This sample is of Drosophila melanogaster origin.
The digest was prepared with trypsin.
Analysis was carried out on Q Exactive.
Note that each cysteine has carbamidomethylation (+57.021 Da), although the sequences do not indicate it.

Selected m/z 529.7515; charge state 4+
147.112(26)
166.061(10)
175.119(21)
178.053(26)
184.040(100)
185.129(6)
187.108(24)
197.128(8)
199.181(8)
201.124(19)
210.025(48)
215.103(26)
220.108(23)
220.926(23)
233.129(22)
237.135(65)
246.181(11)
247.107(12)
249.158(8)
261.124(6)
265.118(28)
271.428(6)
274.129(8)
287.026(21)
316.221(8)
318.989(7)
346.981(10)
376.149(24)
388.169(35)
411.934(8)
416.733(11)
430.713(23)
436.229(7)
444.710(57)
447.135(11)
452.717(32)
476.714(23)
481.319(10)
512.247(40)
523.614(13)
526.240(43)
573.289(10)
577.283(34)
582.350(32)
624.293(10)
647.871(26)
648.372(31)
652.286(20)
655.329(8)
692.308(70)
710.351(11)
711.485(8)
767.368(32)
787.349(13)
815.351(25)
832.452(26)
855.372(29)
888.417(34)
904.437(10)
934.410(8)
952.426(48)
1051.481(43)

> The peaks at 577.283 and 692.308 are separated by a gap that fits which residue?
Spacing 115.025 -> aspartate (D), residue mass 115.027.

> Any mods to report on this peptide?
No reportable modification.

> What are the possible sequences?
VHPSHGCLYIPYDSDEVK, probability 99%

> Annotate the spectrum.
  692.308 y6+
  237.135 b2+
  444.710 b8++
  952.426 y8+
  526.240 b9++
  1051.481 b9+
  388.169 b7++
  888.417 b8+
  577.283 y5+
  855.372 y7+
  147.112 y1+
  376.149 internal PYD
  476.714 y8++
  652.286 internal PSHGCL
  246.181 y2+
  447.135 internal DSDE
  934.410 y8-H2O+

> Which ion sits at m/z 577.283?
That's y5+ at m/z 577.283, in other words the last 5 residues (SDEVK), charge 1+.

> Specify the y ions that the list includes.
y1, y2, y5, y6, y7 and y8.

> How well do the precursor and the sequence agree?
From the calculated m/z, 529.7506, an error of +1.8 ppm follows.

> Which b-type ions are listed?
b2, b7, b8 and b9.